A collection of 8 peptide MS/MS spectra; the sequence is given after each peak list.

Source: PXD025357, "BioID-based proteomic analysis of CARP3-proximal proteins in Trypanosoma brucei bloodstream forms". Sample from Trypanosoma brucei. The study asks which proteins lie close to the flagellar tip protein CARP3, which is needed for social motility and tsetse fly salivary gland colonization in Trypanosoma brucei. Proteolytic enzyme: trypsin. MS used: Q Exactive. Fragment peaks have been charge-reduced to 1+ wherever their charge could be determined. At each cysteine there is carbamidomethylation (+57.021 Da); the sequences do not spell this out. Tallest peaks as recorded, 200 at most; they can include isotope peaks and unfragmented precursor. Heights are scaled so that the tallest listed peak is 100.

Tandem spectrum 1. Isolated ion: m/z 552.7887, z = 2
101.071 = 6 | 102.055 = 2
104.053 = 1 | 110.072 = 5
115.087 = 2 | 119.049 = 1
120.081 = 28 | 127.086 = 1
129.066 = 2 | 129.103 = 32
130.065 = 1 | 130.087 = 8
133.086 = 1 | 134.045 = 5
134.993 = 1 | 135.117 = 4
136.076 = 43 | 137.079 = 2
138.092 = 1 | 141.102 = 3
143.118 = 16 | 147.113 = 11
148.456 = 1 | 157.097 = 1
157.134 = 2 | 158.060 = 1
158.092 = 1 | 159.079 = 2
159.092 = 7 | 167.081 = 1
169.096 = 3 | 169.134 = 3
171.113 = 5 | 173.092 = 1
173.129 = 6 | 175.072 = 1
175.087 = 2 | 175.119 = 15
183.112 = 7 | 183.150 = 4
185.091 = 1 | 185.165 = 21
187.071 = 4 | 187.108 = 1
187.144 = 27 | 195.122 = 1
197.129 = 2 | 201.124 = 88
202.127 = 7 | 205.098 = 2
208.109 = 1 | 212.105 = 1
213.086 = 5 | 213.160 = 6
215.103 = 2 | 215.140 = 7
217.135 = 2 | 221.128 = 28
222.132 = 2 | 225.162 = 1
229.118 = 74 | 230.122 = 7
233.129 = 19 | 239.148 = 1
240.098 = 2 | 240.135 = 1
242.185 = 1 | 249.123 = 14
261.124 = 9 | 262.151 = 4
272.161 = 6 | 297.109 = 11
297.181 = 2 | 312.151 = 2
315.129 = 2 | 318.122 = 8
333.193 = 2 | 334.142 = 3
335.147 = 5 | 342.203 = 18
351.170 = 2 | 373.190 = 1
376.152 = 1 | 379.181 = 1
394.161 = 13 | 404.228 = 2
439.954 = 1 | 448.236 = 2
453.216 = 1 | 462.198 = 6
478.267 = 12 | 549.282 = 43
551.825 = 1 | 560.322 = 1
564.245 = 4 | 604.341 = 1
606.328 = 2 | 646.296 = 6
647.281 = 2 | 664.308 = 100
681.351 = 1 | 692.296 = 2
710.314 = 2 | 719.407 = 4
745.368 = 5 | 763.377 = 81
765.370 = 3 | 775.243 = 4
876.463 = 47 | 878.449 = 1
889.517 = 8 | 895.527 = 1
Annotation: 175.119 -> y1, 335.147 -> y2, 448.236 -> y3, 549.282 -> y4, 664.308 -> y5, 763.377 -> y6, 876.463 -> y7, 229.118 -> b2, 342.203 -> b3, 158.092 -> y1-NH3, 318.122 -> y2-NH3, 646.296 -> y5-H2O, 647.281 -> y5-NH3, 745.368 -> y6-H2O, 373.190 -> y6-H2O²⁺, 201.124 -> a2, 185.165 -> internal LV-CO, 187.108 -> internal VD-CO, 187.144 -> internal TL-CO, 197.129 -> internal TL-H2O, 213.160 -> internal LV, 215.103 -> internal VD, 215.140 -> internal TL, 202.127 -> a2 M+1, 230.122 -> b2 M+1
Top candidate: DLLVDTLCR (almost certain)
Modifications: only the fixed ones | Mass error: -1.5 ppm | Order not shown by the fragments: D1-L2

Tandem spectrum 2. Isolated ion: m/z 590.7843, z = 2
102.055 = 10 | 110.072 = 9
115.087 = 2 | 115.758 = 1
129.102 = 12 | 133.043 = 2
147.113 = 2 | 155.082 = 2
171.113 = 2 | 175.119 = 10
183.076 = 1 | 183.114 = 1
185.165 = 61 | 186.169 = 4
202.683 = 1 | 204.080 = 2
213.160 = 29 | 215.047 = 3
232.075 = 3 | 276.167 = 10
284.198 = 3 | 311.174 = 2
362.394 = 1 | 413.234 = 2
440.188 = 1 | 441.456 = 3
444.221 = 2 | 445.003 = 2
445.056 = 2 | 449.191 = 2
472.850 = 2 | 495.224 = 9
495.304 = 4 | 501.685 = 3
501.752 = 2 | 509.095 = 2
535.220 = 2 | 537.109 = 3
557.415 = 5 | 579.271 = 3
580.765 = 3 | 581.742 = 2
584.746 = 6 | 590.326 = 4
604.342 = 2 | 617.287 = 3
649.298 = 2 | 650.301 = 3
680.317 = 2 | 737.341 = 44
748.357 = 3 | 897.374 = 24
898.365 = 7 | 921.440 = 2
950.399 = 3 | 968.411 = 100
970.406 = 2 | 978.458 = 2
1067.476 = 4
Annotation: 175.119 -> y1, 276.167 -> y2, 579.271 -> y5, 680.317 -> y6, 737.341 -> y7, 897.374 -> y8, 449.191 -> y8²⁺, 968.411 -> y9, 1067.476 -> y10, 213.160 -> b2, 284.198 -> b3, 444.221 -> b4, 440.188 -> y8-H2O²⁺, 950.399 -> y9-H2O, 185.165 -> a2, 171.113 -> internal VA, 204.080 -> internal AC-CO, 232.075 -> internal AC, 102.055 -> Imm-E, 133.043 -> Imm-C(cam), 186.169 -> a2 M+1
Top candidate: IVACGTSSETR (almost certain)
Modifications: only the fixed ones | Mass error: -1.1 ppm | Order not shown by the fragments: S7-E9

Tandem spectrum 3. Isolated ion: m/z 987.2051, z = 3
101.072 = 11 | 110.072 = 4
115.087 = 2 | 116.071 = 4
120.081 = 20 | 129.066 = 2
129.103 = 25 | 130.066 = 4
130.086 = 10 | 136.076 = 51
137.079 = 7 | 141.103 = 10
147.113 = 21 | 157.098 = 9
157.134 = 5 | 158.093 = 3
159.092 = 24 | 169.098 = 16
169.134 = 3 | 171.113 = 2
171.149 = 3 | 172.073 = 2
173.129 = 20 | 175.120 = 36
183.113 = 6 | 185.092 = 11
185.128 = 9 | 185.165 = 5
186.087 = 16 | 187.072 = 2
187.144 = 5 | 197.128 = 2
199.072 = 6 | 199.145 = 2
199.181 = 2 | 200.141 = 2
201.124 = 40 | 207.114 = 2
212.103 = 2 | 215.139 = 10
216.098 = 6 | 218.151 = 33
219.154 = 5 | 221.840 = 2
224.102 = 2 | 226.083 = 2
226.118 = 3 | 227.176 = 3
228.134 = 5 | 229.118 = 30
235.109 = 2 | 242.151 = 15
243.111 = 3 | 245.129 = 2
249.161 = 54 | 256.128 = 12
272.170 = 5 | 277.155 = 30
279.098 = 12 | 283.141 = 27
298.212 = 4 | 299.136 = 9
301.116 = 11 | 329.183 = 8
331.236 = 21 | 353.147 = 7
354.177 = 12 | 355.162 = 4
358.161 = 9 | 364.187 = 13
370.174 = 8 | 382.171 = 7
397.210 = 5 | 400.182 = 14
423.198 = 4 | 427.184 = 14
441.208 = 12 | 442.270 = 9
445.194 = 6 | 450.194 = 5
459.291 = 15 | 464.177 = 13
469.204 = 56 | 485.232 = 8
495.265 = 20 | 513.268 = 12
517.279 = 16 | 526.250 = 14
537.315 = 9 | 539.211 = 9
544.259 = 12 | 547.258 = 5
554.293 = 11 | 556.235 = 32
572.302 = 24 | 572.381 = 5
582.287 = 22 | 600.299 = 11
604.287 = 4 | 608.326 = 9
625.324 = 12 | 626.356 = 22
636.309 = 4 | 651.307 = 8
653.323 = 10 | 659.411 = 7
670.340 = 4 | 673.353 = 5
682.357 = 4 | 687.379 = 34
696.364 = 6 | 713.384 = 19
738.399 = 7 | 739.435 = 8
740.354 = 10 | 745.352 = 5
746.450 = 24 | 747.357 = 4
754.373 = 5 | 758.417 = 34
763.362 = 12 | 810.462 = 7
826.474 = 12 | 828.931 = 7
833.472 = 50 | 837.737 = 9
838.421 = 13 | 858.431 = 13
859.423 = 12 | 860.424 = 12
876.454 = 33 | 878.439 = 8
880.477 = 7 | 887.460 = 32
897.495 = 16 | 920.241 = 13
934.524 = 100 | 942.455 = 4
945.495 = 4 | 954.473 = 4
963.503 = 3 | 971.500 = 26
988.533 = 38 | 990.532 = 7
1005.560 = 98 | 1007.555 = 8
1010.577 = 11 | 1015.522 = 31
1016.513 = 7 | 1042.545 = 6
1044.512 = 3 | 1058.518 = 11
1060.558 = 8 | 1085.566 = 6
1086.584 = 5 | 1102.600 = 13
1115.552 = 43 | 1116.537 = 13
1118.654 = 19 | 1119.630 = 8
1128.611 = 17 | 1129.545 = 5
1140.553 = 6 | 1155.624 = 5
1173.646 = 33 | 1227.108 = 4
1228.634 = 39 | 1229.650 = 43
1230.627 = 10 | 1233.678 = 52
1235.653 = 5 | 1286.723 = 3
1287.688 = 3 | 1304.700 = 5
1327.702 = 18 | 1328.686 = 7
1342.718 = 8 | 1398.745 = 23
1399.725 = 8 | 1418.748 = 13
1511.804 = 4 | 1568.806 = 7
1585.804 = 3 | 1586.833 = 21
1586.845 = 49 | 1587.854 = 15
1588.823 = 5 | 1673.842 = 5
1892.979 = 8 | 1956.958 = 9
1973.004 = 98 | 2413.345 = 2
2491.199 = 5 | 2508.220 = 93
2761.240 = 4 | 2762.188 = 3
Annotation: 147.113 -> y1, 218.151 -> y2, 331.236 -> y3, 459.291 -> y4, 572.381 -> y5, 659.411 -> y6, 746.450 -> y7, 833.472 -> y8, 934.524 -> y9, 1005.560 -> y10, 1118.654 -> y11, 1233.678 -> y12, 1304.700 -> y13, 1418.748 -> y14, 1586.833 -> y16, 1673.842 -> y17, 1398.745 -> y28²⁺, 277.155 -> b2, 364.187 -> b3, 763.362 -> b7, 876.454 -> b8, 1102.600 -> b10, 1173.646 -> b11, 1286.723 -> b12, 129.103 -> y1-H2O, 130.086 -> y1-NH3, 200.141 -> y2-H2O, 201.124 -> y2-NH3, 442.270 -> y4-NH3, 608.326 -> y12-H2O²⁺, 1287.688 -> y13-NH3, 1568.806 -> y16-H2O, 828.931 -> y17-NH3²⁺, 745.352 -> b7-H2O, 858.431 -> b8-H2O, 859.423 -> b8-NH3, 1155.624 -> b11-H2O, 249.161 -> a2, 256.128 -> internal SPA, 283.141 -> internal PAN, 298.212 -> internal ILA, 299.136 -> internal PSN, 301.116 -> internal NAD, 329.183 -> internal NTI, 354.177 -> internal PANA, 370.174 -> internal SPAN, 400.182 -> internal PSNT, 469.204 -> internal PANAD, 513.268 -> internal PSNTI, 582.287 -> internal PANADL, 626.356 -> internal PSNTII, 101.072 -> Imm-Q, 136.076 -> Imm-Y, 137.079 -> Imm-Y M+1, 219.154 -> y2 M+1, 860.424 -> b8-NH3 M+1
Top candidate: YISPSNTIILAISPANADLATSSSLQIAK (almost certain)
Modifications: none | Mass error: +0.7 ppm | Order not shown by the fragments: P4-T7, P14-A15

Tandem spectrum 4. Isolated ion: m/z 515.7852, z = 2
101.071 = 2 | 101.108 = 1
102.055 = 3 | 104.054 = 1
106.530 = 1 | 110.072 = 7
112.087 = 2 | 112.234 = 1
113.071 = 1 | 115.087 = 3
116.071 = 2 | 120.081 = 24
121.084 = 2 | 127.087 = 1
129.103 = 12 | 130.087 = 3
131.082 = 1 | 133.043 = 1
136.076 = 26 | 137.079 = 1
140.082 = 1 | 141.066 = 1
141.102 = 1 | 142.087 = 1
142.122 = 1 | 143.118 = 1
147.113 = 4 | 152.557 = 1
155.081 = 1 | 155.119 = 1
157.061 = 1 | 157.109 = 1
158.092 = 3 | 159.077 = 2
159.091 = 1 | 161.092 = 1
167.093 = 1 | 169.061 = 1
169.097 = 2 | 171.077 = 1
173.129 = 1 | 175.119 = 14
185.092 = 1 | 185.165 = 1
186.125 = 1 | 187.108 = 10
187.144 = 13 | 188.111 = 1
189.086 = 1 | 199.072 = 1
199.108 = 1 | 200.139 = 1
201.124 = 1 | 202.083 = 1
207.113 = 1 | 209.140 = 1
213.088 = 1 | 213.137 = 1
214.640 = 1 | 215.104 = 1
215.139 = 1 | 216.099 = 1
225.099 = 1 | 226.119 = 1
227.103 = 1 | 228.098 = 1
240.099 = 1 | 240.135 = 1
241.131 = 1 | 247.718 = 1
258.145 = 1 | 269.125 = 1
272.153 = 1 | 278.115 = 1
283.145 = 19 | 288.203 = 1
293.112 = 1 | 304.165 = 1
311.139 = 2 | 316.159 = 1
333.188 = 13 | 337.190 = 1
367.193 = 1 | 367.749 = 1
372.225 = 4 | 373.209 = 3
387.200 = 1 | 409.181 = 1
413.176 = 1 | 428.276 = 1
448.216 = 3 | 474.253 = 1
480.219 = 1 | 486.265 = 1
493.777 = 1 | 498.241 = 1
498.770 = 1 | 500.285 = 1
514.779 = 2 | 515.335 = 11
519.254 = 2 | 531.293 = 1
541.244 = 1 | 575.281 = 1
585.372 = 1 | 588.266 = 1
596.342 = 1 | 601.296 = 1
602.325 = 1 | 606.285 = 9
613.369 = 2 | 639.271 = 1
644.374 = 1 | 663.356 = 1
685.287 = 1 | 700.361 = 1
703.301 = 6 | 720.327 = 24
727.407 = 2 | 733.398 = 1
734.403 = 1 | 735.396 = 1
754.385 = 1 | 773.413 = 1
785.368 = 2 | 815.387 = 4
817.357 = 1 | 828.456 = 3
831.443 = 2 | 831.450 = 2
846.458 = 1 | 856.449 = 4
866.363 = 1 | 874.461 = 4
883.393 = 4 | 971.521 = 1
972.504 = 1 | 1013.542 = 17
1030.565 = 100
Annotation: 175.119 -> y1, 304.165 -> y2, 531.293 -> y4, 644.374 -> y5, 773.413 -> y6, 874.461 -> y7, 387.200 -> b3, 500.285 -> b4, 613.369 -> b5, 727.407 -> b6, 856.449 -> b7, 157.109 -> y1-H2O, 158.092 -> y1-NH3, 241.131 -> b2-NH3, 596.342 -> b5-NH3, 585.372 -> a5, 828.456 -> a7, 1030.565 -> p, 102.055 -> Imm-E, 112.087 -> Imm-R-NH3
Top candidate: RTELLNER (highly likely)
Modifications: none | Mass error: -0.8 ppm | Order not shown by the fragments: none

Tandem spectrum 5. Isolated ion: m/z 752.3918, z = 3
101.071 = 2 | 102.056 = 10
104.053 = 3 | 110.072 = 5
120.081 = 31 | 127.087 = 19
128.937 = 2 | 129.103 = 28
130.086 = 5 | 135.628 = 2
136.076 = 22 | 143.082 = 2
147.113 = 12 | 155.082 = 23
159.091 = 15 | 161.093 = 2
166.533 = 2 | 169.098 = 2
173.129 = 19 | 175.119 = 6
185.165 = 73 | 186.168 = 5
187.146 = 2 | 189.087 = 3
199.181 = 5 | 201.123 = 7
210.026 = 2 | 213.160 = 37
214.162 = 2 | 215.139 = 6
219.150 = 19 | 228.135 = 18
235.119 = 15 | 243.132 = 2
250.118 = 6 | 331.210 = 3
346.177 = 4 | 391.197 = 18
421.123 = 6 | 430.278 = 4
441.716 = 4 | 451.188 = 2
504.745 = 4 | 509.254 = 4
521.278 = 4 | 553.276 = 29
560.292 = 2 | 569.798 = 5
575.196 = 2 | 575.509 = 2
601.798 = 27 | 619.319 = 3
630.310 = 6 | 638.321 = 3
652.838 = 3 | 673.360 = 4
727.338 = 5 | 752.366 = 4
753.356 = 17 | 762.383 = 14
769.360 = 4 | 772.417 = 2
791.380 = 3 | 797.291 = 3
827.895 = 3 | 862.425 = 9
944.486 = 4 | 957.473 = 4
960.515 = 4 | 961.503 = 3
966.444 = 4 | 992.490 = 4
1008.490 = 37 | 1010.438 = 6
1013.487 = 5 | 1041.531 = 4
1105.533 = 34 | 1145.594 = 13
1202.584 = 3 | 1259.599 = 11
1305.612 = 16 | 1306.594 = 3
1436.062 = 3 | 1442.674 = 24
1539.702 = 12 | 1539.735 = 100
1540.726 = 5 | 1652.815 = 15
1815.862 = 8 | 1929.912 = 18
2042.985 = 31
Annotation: 175.119 -> y1, 331.210 -> y3, 430.278 -> y4, 673.360 -> y6, 772.417 -> y7, 960.515 -> y9, 1145.594 -> y11, 1305.612 -> y12, 1442.674 -> y13, 1539.735 -> y14, 1652.815 -> y15, 1815.862 -> y16, 1929.912 -> y17, 2042.985 -> y18, 213.160 -> b2, 1013.487 -> y18-NH3²⁺, 185.165 -> a2, 161.093 -> internal ST-CO, 173.129 -> internal TV-CO, 189.087 -> internal ST, 201.123 -> internal TV, 228.135 -> internal IN, 235.119 -> internal PH, 391.197 -> internal INY, 101.071 -> Imm-Q, 102.056 -> Imm-E, 110.072 -> Imm-H, 136.076 -> Imm-Y, 186.168 -> a2 M+1, 214.162 -> b2 M+1, 1540.726 -> y14 M+1
Top candidate: VIINYLPHCGQSTVNEVGVR (almost certain)
Modifications: only the fixed ones | Mass error: +0.3 ppm | Order not shown by the fragments: V1-I2, G10-Q11, S12-T13, N15-E16, G18-V19

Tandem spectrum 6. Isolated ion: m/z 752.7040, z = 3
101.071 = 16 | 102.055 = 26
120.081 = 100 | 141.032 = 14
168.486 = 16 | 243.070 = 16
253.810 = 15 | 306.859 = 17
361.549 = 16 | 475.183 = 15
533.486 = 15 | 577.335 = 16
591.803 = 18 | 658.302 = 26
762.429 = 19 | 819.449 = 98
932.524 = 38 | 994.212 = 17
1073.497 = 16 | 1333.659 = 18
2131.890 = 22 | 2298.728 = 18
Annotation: 577.335 -> y5, 762.429 -> y7, 819.449 -> y8, 932.524 -> y9, 475.183 -> b4, 101.071 -> Imm-Q, 102.055 -> Imm-E, 120.081 -> Imm-F
Top candidate: (-17.03)-QSFESTPFTSTQIGNAFAALR (highly likely)
Modifications: cyclisation to pyroglutamate on the N-terminus | Mass error: +1.9 ppm | Order not shown by the fragments: Q1-E4, S5-Q12, N15-A16, F17-R21

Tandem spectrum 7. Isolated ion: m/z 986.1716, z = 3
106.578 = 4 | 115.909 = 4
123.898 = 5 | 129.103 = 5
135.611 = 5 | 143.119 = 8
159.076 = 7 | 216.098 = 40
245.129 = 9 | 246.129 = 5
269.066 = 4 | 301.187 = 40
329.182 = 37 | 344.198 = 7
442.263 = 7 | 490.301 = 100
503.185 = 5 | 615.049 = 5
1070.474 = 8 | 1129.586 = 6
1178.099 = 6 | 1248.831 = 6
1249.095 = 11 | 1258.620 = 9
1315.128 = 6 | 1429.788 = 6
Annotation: 490.301 -> y4, 1178.099 -> y22²⁺, 159.076 -> b2, 216.098 -> b3, 329.182 -> b4, 442.263 -> b5, 129.103 -> y1-H2O, 1129.586 -> y10-NH3, 301.187 -> a4, 245.129 -> internal PF, 344.198 -> internal VPF
Top candidate: TGGILCVNNAGSVFHVSPNDNTIVPFVK (highly likely)
Modifications: only the fixed ones | Mass error: +0.6 ppm | Order not shown by the fragments: T1-G2, V7-V24, P25-K28

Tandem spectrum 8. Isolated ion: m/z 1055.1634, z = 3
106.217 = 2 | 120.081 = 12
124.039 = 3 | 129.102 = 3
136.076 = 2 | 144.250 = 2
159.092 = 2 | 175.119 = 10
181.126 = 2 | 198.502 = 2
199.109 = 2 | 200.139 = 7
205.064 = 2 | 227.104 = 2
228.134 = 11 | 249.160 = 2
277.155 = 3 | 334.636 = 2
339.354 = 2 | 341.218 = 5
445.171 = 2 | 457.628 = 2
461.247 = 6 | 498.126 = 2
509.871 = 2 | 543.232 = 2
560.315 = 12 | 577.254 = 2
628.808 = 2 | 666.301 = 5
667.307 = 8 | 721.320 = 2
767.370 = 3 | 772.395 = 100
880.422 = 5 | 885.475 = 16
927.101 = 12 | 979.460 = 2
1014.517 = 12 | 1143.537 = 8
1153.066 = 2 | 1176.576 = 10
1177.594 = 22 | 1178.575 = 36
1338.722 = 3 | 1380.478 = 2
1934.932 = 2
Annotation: 175.119 -> y1, 461.247 -> y4, 560.315 -> y5, 772.395 -> y7, 885.475 -> y8, 1014.517 -> y9, 1934.932 -> y16, 205.064 -> b2, 199.109 -> internal PE-CO, 227.104 -> internal PE, 445.171 -> internal WEE, 120.081 -> Imm-F, 159.092 -> Imm-W
Top candidate: GM(+15.99)PEIVKDVEDTELFDWEEIPDVSAQR (highly likely)
Modifications: oxidation on M2 | Mass error: -0.6 ppm | Order not shown by the fragments: G1-M2, P3-D11, T12-E18, P21-D22, S24-Q26